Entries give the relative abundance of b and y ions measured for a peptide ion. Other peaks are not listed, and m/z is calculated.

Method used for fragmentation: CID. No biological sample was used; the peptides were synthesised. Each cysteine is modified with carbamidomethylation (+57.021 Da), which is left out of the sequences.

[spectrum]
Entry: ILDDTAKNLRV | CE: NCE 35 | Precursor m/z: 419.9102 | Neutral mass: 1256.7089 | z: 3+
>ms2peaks
- 118.086 1 <y1>
- 137.597 1 <y2^2>
- 194.139 1 <y3^2>
- 227.175 94 <b2>
- 251.161 1 <y4^2>
- 274.187 2 <y2>
- 315.208 5 <y5^2>
- 342.202 6 <b3>
- 350.727 2 <y6^2>
- 379.208 2 <b7^2>
- 387.271 19 <y3>
- 401.251 69 <y7^2>
- 436.230 1 <b8^2>
- 457.229 13 <b4>
- 458.764 57 <y8^2>
- 501.314 16 <y4>
- 516.278 507 <y9^2>
- 558.277 1 <b5>
- 570.822 2 <b10^2>
- 572.820 1000 <y10^2>
- 629.314 8 <b6>
- 629.409 8 <y5>
- 700.446 2 <y6>
- 757.409 1 <b7>
- 801.494 1 <y7>
- 871.452 1 <b8>
- 916.521 1 <y8>
- 1031.548 1 <y9>

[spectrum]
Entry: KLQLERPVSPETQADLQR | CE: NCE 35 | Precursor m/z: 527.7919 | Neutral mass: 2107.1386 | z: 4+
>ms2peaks
- 152.092 1 <y2^2>
- 175.119 51 <y1>
- 208.634 14 <y3^2>
- 242.168 15 <b4^2>
- 242.186 15 <b2>
- 266.148 51 <y4^2>
- 301.666 113 <y5^2>
- 303.178 166 <y2>
- 306.689 2 <b5^2>
- 322.203 1 <b8^3>
- 365.696 141 <y6^2>
- 370.245 3 <b3>
- 383.564 18 <b10^3>
- 384.740 27 <b6^2>
- 416.220 641 <y7^2>
- 416.262 641 <y3>
- 426.579 76 <b11^3>
- 433.266 2 <b7^2>
- 460.261 525 <b12^3>
- 480.741 3 <y8^2>
- 482.801 43 <b8^2>
- 483.329 34 <b4>
- 531.289 90 <y4>
- 542.613 1 <y14^3>
- 564.969 128 <b15^3>
- 574.843 18 <b10^2>
- 580.308 1 <y15^3>
- 602.326 1000 <y5>
- 602.663 1000 <b16^3>
- 612.372 11 <b5>
- 622.994 3 <y16^3>
- 639.364 961 <b11^2>
- 645.350 49 <b17^3>
- 670.844 4 <y12^2>
- 689.888 485 <b12^2>
- 730.384 107 <y6>
- 748.894 4 <y13^2>
- 753.917 772 <b13^2>
- 768.473 2 <b6>
- 789.436 96 <b14^2>
- 813.416 3 <y14^2>
- 831.432 21 <y7>
- 846.949 153 <b15^2>
- 865.525 1 <b7>
- 903.491 9 <b16^2>
- 960.474 1 <y8>
- 964.594 1 <b8>
- 1051.626 1 <b9>
- 1277.721 1 <b11>

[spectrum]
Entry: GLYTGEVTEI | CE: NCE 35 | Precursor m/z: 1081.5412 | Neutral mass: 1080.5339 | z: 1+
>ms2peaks
- 334.176 5 <b3>
- 362.192 12 <y3>
- 435.224 22 <b4>
- 461.261 18 <y4>
- 492.245 7 <b5>
- 590.303 21 <y5>
- 621.288 108 <b6>
- 647.325 64 <y6>
- 720.356 429 <b7>
- 748.372 129 <y7>
- 821.404 335 <b8>
- 911.436 155 <y8>
- 950.447 1000 <b9>
- 1024.520 1 <y9>

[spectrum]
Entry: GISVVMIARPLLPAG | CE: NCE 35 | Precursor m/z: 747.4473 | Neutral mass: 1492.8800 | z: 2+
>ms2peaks
- 244.129 255 <y3>
- 258.145 4 <b3>
- 357.213 54 <y4>
- 362.229 17 <y7^2>
- 454.290 6 <y9^2>
- 456.282 36 <b5>
- 464.276 7 <b9^2>
- 470.297 3 <y5>
- 519.810 1 <y10^2>
- 567.350 780 <y6>
- 569.344 54 <y11^2>
- 587.322 43 <b6>
- 618.878 18 <y12^2>
- 625.886 125 <b12^2>
- 662.394 35 <y13^2>
- 674.413 124 <b13^2>
- 700.406 174 <b7>
- 709.931 455 <b14^2>
- 718.937 26 <y14^2>
- 723.451 396 <y7>
- 771.443 157 <b8>
- 794.488 177 <y8>
- 907.572 61 <y9>
- 927.544 1000 <b9>
- 1024.597 5 <b10>
- 1038.613 89 <y10>
- 1137.681 98 <y11>
- 1236.750 10 <y12>
- 1250.765 834 <b12>
- 1323.782 7 <y13>

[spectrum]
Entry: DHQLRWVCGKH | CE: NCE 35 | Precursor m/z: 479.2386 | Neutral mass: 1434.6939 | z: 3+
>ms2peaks
- 156.077 343 <y1>
- 171.100 18 <y3^2>
- 191.079 7 <b3^2>
- 251.116 44 <y4^2>
- 253.093 200 <b2>
- 284.172 32 <y2>
- 325.672 27 <b5^2>
- 341.193 30 <y3>
- 381.152 143 <b3>
- 393.689 78 <y6^2>
- 418.712 52 <b6^2>
- 468.246 484 <b7^2>
- 494.236 34 <b4>
- 501.224 48 <y4>
- 528.282 247 <y8^2>
- 548.261 136 <b8^2>
- 576.772 109 <b9^2>
- 592.311 347 <y9^2>
- 600.292 36 <y5>
- 640.819 1000 <b10^2>
- 650.337 166 <b5>
- 786.372 30 <y6>
- 836.416 15 <b6>
- 935.485 68 <b7>
- 942.473 1 <y7>
- 1055.557 1 <y8>
- 1095.515 9 <b8>
- 1152.537 12 <b9>
- 1183.615 1 <y9>

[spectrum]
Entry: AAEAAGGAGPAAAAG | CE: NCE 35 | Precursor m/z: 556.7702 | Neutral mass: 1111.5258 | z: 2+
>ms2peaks
- 218.114 56 <y3>
- 272.124 113 <b3>
- 289.151 25 <y4>
- 343.161 150 <b4>
- 360.188 91 <y5>
- 414.198 691 <b5>
- 457.241 146 <y6>
- 471.220 153 <b6>
- 514.262 404 <y7>
- 528.241 222 <b7>
- 585.299 185 <y8>
- 599.278 465 <b8>
- 642.321 127 <y9>
- 656.300 105 <b9>
- 699.342 1000 <y10>
- 753.353 14 <b10>
- 770.379 211 <y11>
- 824.390 72 <b11>
- 841.416 167 <y12>
- 895.427 187 <b12>
- 966.464 506 <b13>